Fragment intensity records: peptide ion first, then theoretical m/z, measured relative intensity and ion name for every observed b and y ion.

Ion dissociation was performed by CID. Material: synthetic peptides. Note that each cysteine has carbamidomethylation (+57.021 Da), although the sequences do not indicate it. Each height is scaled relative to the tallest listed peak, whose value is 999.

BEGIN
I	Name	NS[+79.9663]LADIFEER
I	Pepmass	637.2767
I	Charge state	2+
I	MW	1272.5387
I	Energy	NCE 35
# Mass height ion
282.049 30 b(2)
304.162 130 y(2)
395.133 70 b(3)
404.695 20 y(6)++
433.204 240 y(3)
440.214 10 y(7)++
466.170 230 b(4)
496.756 160 y(8)++
580.273 999 y(4)
581.197 500 b(5)
693.357 270 y(5)
694.281 160 b(6)
808.384 440 y(6)
841.349 50 b(7)
879.421 410 y(7)
970.392 60 b(8)
992.505 90 y(8)
1099.434 30 b(9)
END

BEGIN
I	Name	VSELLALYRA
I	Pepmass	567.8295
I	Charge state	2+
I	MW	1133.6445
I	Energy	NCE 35
# Mass height ion
246.156 30 y(2)
409.219 120 y(3)
410.258 20 y(7)++
429.234 30 b(4)
522.303 90 y(4)
523.306 999 b(9)++
542.318 90 b(5)
593.341 160 y(5)
613.356 60 b(6)
706.425 70 y(6)
726.440 80 b(7)
819.509 20 y(7)
889.503 30 b(8)
948.551 20 y(8)
END

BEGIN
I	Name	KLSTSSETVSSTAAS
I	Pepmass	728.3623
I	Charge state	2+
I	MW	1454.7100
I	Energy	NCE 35
# Mass height ion
242.186 20 b(2)
329.218 30 b(3)
349.172 20 y(4)
430.266 30 b(4)
436.204 20 y(5)
517.298 20 b(5)
523.236 110 y(6)
554.280 10 b(11)++
604.330 50 b(6)
622.304 240 y(7)
640.322 200 b(13)++
675.841 999 b(14)++
733.373 10 b(7)
834.420 70 b(8)
852.395 20 y(9)
933.489 360 b(9)
939.427 30 y(10)
1020.521 70 b(10)
1026.459 20 y(11)
1107.553 40 b(11)
1127.506 10 y(12)
1208.600 70 b(12)
1214.538 20 y(13)
1279.638 70 b(13)
END